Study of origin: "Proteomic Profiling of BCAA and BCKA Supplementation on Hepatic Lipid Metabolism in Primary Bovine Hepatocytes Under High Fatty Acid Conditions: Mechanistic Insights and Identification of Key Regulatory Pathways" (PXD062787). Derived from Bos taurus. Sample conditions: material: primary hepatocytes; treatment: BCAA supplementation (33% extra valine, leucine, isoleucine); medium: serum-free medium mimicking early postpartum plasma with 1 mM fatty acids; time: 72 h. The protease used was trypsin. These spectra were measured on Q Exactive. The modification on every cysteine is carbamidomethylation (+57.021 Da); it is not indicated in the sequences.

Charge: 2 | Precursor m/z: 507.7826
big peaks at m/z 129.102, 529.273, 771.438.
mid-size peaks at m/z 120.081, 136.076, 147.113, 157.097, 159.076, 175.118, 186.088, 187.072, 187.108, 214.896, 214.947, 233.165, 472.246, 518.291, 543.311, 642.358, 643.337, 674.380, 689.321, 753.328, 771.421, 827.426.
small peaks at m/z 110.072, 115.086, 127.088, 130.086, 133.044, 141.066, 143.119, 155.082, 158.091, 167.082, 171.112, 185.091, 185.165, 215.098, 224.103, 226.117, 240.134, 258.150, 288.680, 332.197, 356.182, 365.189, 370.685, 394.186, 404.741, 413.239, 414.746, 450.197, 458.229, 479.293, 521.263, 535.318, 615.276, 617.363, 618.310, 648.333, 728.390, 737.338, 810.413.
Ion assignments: 147.11 = y1 +K; 332.20 = y3 +NA; 518.29 = y5 +SV; 617.36 = y6 +V; 674.38 = y7 +G; 771.44 = y8 +P; 157.10 = b2 +VG; 130.09 = y1-NH3; 226.12 = b3-H2O; 129.10 = a2
Top hit: VGSPGVSVNAK
Posterior probability: 0.99
Calculated mass: 1013.5506 Da; Matched intensity: 23%; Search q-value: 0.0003; Protein match: AHNAK nucleoprotein (AHNAK, A0A3Q1NE82); Residues: 255-265; Species: Bos taurus